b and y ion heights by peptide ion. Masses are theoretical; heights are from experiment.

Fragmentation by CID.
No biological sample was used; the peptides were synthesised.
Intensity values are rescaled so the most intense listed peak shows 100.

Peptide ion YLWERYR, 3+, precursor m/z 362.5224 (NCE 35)
175.119	1	y1
247.645	1	y3²⁺
277.155	10	b2
312.167	3	y4²⁺
338.182	1	y2
405.206	100	y5²⁺
461.748	23	y6²⁺
463.234	1	b3
494.283	1	y3
592.277	1	b4
623.326	1	y4
748.378	1	b5

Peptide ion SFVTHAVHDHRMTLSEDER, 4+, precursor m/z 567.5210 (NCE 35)
175.119	6	y1
210.098	1	y3²⁺
235.108	28	b2
274.619	1	y4²⁺
304.162	100	y2
318.135	1	y5²⁺
322.164	1	b6²⁺
332.163	2	b9³⁺
334.176	7	b3
371.698	1	b7²⁺
377.849	1	b10³⁺
419.188	3	y3
425.201	5	y7²⁺
425.203	5	y10³⁺
429.883	1	b11³⁺
435.224	4	b4
440.227	4	b8²⁺
463.546	4	y11³⁺
473.563	1	b12³⁺
497.741	28	b9²⁺
507.246	4	b13³⁺
509.232	54	y12³⁺
542.255	5	y13³⁺
544.940	4	b14³⁺
548.231	4	y4
572.283	1	b5
611.620	50	y15³⁺
616.965	4	b16³⁺
635.263	8	y5
637.301	91	y10²⁺
643.320	5	b6
644.321	3	b11²⁺
645.303	97	y16³⁺
678.325	1	y17³⁺
694.815	15	y11²⁺
698.322	9	b18³⁺
709.841	2	b12²⁺
727.348	12	y18³⁺
742.388	6	b7
748.347	2	y6
760.365	16	b13²⁺
763.344	12	y12²⁺
812.878	6	y13²⁺
816.907	12	b14²⁺
848.397	12	y14²⁺
849.395	5	y7
879.447	1	b8
916.926	4	y15²⁺
924.944	1	b16²⁺
980.435	1	y8
982.458	1	b17²⁺
994.474	2	b9
1273.595	1	y10

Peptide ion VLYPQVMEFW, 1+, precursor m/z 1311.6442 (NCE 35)
376.223	1	b3
473.276	1	b4
481.208	1	y3
601.334	5	b5
612.249	1	y4
700.403	14	b6
711.317	2	y5
831.443	20	b7
839.376	1	y6
936.428	87	y7
960.486	34	b8
1099.492	49	y8
1107.554	100	b9
1212.576	1	y9

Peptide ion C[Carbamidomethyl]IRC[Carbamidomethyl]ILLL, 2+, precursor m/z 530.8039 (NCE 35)
245.186	10	y2
274.122	1	b2
352.173	1	b5²⁺
358.270	2	y3
408.715	17	b6²⁺
430.223	1	b3
450.789	1	y7²⁺
465.257	100	b7²⁺
471.354	1	y4
590.254	1	b4
631.385	1	y5
703.338	4	b5
787.486	1	y6
816.422	32	b6
900.570	1	y7
929.506	6	b7

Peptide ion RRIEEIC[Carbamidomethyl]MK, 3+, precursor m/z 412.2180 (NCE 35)
139.580	1	y2²⁺
147.113	12	y1
157.108	3	b2²⁺
219.596	1	y3²⁺
276.138	2	y4²⁺
278.153	22	y2
278.172	22	b4²⁺
313.210	2	b2
340.659	1	y5²⁺
342.693	30	b5²⁺
399.235	28	b6²⁺
426.294	1	b3
438.184	9	y3
461.722	2	y7²⁺
479.250	100	b7²⁺
539.773	2	y8²⁺
544.771	73	b8²⁺
551.268	8	y4
555.336	3	b4
680.311	5	y5
684.379	1	b5
797.463	1	b6
809.353	1	y6
922.437	1	y7
957.493	1	b7

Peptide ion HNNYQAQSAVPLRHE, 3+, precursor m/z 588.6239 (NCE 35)
221.114	1	y3²⁺
252.109	2	b2
265.111	1	b4²⁺
285.119	2	y2
326.182	20	y5²⁺
329.141	4	b5²⁺
364.659	8	b6²⁺
366.152	1	b3
375.716	4	y6²⁺
411.235	2	y7²⁺
428.688	6	b7²⁺
441.220	3	y3
454.751	7	y8²⁺
472.204	15	b8²⁺
507.723	6	b9²⁺
518.780	2	y9²⁺
529.215	5	b4
554.299	7	y10²⁺
554.305	7	y4
557.257	14	b10²⁺
618.328	1	y11²⁺
651.357	100	y5
657.274	14	b5
662.326	3	b12²⁺
699.860	2	y12²⁺
728.311	7	b6
740.376	6	b13²⁺
750.426	14	y6
756.881	6	y13²⁺
808.906	4	b14²⁺
813.903	10	y14²⁺
821.463	5	y7
856.370	4	b7
908.495	7	y8
943.402	2	b8
1014.439	12	b9
1036.553	1	y9
1107.591	1	y10
1113.507	6	b10
1235.649	1	y11
1398.712	1	y12

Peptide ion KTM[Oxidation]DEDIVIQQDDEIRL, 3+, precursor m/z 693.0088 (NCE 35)
201.147	1	y3²⁺
230.150	3	b2
288.203	39	y2
311.131	5	b5²⁺
323.182	1	y5²⁺
377.185	2	b3
401.287	19	y3
425.187	9	b7²⁺
444.725	9	y7²⁺
474.721	18	b8²⁺
492.212	13	b4
508.754	34	y8²⁺
530.330	11	y4
531.263	38	b9²⁺
565.296	49	y9²⁺
595.292	33	b10²⁺
614.830	17	y10²⁺
621.255	8	b5
645.357	24	y5
659.321	47	b11²⁺
671.372	18	y11²⁺
716.835	13	b12²⁺
736.282	7	b6
760.384	45	y6
774.348	10	b13²⁺
793.407	2	y13²⁺
838.870	38	b14²⁺
849.366	28	b7
888.442	48	y7
895.412	100	b15²⁺
924.438	4	y15²⁺
948.434	81	b8
973.462	63	b16²⁺
1016.501	29	y8
1061.518	39	b9
1129.585	13	y9
1189.577	9	b10
1228.653	1	y10
1317.635	1	b11
1341.737	1	y11
1432.662	1	b12